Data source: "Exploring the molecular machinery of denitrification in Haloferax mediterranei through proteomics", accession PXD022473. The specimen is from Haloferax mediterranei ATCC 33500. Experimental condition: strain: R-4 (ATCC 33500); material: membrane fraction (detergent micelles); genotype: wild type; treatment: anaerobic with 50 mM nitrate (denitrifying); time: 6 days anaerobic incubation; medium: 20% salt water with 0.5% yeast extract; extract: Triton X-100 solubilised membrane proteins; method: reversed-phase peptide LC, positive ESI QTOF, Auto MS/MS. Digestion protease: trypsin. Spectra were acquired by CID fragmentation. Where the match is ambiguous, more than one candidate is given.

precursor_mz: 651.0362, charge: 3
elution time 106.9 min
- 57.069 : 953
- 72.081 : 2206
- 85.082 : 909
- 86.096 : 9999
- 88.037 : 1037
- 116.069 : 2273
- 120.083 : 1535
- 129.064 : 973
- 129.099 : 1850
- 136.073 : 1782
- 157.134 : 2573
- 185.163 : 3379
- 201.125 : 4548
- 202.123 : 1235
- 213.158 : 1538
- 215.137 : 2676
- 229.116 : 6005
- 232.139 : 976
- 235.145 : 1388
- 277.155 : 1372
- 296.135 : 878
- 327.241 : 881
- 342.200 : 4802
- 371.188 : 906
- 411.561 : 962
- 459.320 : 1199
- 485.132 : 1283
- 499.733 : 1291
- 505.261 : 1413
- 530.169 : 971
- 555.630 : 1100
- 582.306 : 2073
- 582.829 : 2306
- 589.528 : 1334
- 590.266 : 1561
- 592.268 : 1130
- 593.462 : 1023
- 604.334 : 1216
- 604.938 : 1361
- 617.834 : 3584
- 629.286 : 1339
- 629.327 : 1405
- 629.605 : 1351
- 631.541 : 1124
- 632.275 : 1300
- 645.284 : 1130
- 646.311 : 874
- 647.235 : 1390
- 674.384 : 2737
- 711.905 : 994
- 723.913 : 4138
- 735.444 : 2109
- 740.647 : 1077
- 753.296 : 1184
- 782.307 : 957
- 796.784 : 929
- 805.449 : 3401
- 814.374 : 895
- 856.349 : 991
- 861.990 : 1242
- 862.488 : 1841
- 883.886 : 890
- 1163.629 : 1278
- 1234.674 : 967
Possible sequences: {"DLLYVIAGLEEPHGLAIK": 0.90}
Modified residues: none | Calculated mass: 1950.0826 Da | Precursor error: +2.1 ppm | Intensity explained: 53% | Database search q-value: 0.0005 | Protein match: DNA binding domain-containing protein (HFX_2863, I3R8H3) | Protein's organism: Haloferax mediterranei
What each peak is:
72.081 → Imm-V
86.096 → Imm-L/I
88.037 → a1
129.064 → int(AG)
136.073 → Imm-Y
185.163 → int(VI-CO)
201.125 → a2
213.158 → int(VI)
229.116 → b2
342.200 → b3
371.188 → int(AGLE)
505.261 → b4
604.334 → b5
617.834 → y12++
674.384 → y13++
723.913 → y14++
735.444 → y7
805.449 → y15++
861.990 → y16++
862.488 → y16++ M+1
1163.629 → y11
1234.674 → y12